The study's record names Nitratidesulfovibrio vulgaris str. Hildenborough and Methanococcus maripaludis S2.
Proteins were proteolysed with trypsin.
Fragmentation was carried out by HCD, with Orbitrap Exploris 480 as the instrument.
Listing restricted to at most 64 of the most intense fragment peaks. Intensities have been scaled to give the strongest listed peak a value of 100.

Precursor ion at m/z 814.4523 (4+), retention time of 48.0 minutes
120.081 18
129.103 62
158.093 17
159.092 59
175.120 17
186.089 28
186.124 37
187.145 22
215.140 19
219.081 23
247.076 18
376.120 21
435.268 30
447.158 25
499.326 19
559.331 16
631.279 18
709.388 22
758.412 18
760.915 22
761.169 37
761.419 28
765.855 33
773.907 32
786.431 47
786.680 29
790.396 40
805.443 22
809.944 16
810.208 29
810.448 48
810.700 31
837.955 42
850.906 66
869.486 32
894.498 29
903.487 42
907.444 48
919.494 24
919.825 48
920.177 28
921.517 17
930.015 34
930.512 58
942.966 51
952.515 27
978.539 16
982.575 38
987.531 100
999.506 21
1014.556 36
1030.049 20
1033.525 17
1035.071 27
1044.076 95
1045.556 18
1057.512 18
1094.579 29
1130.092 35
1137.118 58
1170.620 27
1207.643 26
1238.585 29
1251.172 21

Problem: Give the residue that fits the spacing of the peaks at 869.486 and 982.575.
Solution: The gap equals 113.089 and corresponds to leucine or isoleucine (L/I), which has a residue mass of 113.084.

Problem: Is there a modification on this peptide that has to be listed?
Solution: The answer is no.

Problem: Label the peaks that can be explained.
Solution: {"y1": 175.120, "y9++": 559.331, "y12++": 709.388, "y13++": 773.907, "y14++": 837.955, "y15++": 894.498, "y16++": 930.015, "y17++": 987.531, "y18++": 1044.076, "y19++": 1137.118, "y19+++": 758.412, "y24+++": 919.494, "y25+++": 952.515, "y27++++": 760.915, "b2": 215.140, "b5": 499.326, "b9": 869.486, "b10": 982.575, "b27+++": 978.539, "y1-NH3": 158.093, "y18-H2O++": 1035.071, "a2": 187.145, "precursor-H2O++++": 809.944, "Imm-F": 120.081, "Imm-W": 159.092, "y27++++ iso1": 761.169, "y27++++ iso2": 761.419, "y24+++ iso1": 919.825, "y16++ iso1": 930.512}

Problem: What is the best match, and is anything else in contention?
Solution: LTGKVNAANLWLDALKEQGDRLINADLFR
Reliability: 99%
Apparently also in the isolation window: DMEALAIGLYEGTDEHFLTYR (3+, m/z 815.39): b2 247.076, b3 376.120, b4 447.158, b6 631.279, y10 1238.585